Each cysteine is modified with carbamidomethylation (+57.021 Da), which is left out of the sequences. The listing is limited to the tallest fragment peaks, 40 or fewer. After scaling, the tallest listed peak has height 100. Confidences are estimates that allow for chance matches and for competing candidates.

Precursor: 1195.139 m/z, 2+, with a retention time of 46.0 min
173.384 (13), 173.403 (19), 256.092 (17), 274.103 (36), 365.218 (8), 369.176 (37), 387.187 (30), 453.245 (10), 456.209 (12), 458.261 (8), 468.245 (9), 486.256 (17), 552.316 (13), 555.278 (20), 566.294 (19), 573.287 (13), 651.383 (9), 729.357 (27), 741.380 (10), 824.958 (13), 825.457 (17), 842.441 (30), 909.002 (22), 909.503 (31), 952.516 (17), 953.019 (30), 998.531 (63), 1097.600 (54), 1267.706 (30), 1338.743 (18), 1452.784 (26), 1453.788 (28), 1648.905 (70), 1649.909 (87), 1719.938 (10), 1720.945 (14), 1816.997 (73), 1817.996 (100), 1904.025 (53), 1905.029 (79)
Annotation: 365.218 = y3 +FAK | 566.294 = y6 +GGS | 729.357 = y7 +Y | 842.441 = y8 +I | 998.531 = y10 +GV | 1097.600 = y11 +V | 1267.706 = y13 +AV | 1338.743 = y14 +A | 1452.784 = y15 +N | 1648.905 = y17 +PV | 824.958 = y17^2 | 1719.938 = y18 +A | 1816.997 = y19 +P | 909.002 = y19^2 | 1904.025 = y20 +S | 952.516 = y20^2 | 274.103 = b3 +DGT | 387.187 = b4 +L | 486.256 = b5 +V | 573.287 = b6 +S | 741.380 = b8 +PA | 256.092 = b3-H2O | 369.176 = b4-H2O | 468.245 = b5-H2O | 555.278 = b6-H2O | 458.261 = a5 | 453.245 = internal PVNAA | 552.316 = internal PVNAAV | 825.457 = y17^2+i | 909.503 = y19^2+i | 953.019 = y20^2+i | 1453.788 = y15+i | 1649.909 = y17+i | 1720.945 = y18+i | 1817.996 = y19+i | 1905.029 = y20+i
Best hit: DGTLVSPAPVNAAVVGVIYGGSFAK, 0.99
Mods: none
Chemical formula: C109H173N27O33
Theoretical neutral mass: 2388.2689 Da
Backbone bonds with an ion: 15 of 24
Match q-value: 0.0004
Species: Ferrimicrobium acidiphilum
Precursor neutral mass: 2388.263 Da

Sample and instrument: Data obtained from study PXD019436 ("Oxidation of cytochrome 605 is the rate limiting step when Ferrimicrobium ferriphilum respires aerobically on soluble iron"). The sample material stems from Ferrimicrobium acidiphilum DSM 19497. Sample conditions: run type: fraction series; strain: DSM 19497; material: cells; fraction: basic reverse phase fraction 03. The digest was prepared with trypsin. The instrument was Orbitrap Fusion, and the fragmentation method was HCD.